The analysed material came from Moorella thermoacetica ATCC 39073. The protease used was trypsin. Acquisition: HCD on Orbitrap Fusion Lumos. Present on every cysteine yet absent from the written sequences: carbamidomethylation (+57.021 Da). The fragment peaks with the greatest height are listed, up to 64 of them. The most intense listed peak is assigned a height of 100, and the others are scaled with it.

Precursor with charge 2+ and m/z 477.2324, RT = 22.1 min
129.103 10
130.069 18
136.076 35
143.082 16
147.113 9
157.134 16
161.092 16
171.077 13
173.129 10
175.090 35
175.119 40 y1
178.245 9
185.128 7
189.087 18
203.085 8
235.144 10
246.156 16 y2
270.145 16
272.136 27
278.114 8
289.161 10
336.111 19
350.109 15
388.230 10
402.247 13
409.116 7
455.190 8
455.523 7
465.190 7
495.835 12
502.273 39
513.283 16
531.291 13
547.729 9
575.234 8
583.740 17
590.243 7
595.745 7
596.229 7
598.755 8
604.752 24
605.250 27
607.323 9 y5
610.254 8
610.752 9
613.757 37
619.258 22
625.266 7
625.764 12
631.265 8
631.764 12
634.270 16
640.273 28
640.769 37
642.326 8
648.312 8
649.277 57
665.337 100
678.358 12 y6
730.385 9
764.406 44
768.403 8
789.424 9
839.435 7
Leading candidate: M(ox)QAFVDAR
Conf.: probable, 90%
Chemical formula: C40H64N12O13S; Theoretical neutral mass: 952.4437 Da; Intensity explained: 7%; Bonds covered: 4 of 7; Observed mass: 952.450 Da